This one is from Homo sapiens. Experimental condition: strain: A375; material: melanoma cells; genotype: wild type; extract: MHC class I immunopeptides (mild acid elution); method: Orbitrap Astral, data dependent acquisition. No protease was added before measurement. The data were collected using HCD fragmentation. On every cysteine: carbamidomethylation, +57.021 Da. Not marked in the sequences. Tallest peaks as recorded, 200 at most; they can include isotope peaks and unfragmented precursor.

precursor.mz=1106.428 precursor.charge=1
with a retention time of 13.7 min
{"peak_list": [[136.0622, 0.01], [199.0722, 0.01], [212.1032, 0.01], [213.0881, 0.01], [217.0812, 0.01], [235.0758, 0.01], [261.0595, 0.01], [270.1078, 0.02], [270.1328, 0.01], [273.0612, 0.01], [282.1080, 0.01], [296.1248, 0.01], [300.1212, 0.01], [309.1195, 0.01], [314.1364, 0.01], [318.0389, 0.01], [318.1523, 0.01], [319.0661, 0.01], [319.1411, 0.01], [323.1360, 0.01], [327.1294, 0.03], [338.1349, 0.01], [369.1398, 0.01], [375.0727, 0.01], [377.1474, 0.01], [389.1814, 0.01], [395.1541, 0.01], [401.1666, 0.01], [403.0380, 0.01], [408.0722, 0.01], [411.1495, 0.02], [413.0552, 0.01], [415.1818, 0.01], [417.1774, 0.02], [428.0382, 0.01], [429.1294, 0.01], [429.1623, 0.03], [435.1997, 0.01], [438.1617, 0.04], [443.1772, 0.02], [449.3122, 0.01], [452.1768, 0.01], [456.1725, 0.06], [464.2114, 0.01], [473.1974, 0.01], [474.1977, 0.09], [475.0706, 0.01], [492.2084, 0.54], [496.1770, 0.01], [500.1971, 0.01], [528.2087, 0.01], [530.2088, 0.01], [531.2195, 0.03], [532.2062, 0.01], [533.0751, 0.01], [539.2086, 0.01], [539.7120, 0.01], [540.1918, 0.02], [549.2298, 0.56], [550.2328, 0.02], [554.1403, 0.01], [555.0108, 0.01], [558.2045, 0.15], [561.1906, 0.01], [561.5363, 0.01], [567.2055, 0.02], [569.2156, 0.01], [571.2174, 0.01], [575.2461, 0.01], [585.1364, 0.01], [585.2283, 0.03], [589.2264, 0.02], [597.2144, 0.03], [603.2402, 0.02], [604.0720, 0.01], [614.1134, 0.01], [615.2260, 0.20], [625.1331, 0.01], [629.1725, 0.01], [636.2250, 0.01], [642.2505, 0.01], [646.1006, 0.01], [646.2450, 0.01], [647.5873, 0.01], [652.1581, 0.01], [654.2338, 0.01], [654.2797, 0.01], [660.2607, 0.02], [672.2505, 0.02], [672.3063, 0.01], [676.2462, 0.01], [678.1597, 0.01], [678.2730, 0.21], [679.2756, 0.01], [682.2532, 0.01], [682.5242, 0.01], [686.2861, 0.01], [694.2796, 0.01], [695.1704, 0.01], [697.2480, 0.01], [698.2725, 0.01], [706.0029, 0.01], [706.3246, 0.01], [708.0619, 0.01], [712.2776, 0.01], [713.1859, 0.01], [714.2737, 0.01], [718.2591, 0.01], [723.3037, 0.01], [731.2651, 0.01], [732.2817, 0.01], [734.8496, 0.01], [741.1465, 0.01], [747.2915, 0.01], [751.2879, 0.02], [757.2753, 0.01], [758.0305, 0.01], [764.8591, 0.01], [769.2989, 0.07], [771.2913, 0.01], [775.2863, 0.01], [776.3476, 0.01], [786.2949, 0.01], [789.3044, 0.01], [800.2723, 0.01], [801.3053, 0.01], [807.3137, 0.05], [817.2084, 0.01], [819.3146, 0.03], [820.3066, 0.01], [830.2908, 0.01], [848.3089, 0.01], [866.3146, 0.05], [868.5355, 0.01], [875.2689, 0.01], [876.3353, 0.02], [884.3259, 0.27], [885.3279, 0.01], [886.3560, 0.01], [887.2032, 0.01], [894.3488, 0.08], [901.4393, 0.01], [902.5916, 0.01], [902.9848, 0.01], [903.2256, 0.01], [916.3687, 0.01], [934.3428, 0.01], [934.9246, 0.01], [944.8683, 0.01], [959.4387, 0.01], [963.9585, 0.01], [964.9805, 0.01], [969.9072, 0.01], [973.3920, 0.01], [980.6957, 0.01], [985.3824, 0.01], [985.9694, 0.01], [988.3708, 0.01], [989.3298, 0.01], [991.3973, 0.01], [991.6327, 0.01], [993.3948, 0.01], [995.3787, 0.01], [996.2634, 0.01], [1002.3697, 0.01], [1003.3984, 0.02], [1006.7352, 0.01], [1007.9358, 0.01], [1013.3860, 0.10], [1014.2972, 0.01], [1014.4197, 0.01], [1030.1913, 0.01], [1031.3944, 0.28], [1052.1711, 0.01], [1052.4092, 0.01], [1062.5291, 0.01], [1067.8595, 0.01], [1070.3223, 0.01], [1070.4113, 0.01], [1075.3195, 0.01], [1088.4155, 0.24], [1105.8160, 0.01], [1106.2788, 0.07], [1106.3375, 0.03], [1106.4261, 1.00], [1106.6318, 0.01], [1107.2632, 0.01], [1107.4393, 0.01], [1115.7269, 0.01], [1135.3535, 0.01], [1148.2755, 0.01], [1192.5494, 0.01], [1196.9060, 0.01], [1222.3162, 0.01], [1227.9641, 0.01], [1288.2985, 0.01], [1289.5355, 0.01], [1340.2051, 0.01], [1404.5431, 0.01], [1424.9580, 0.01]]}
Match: DPSEEGPGDFG - 0.99
Modified residues: none; Formula: C46H63N11O21; Monoisotopic mass: 1105.4200 Da; Bonds covered: 10 of 10; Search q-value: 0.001; Protein: DAP3-binding cell death enhancer 1 (DELE1, Q14154); Position in protein: 186-196; Observed mass: 1105.421 Da
Ion assignments: 199.07 -> int SE-H2O, 212.10 -> int GPG, 213.09 -> b2, 217.08 -> int SE, 270.11 -> int PGD, 296.12 -> int PSE-H2O, 300.12 -> b3, 314.14 -> int PSE, 327.13 -> int GPGD, 338.13 -> y3, 377.15 -> y4-H2O, 395.15 -> y4, 401.17 -> a4, 417.18 -> int PGDF, 429.16 -> b4, 443.18 -> int PSEE, 474.20 -> y5-H2O, 492.21 -> y5, 500.20 -> int PSEEG, 530.21 -> a5, 531.22 -> y6-H2O, 540.19 -> b5-H2O, 549.23 -> y6, 550.23 -> y6 isotope, 558.20 -> b5, 597.21 -> b6-H2O, 615.23 -> b6, 660.26 -> y7-H2O, 678.27 -> y7, 679.28 -> y7 isotope, 712.28 -> b7, 751.29 -> b8-H2O, 769.30 -> b8, 789.30 -> y8-H2O, 807.31 -> y8, 866.31 -> b9-H2O, 876.34 -> y9-H2O, 884.33 -> b9, 885.33 -> b9 isotope, 894.35 -> y9, 973.39 -> y10-H2O, 991.40 -> y10, 1003.40 -> a10, 1013.39 -> b10-H2O, 1031.39 -> b10, 1088.42 -> p-H2O, 1106.43 -> p, 1107.44 -> p isotope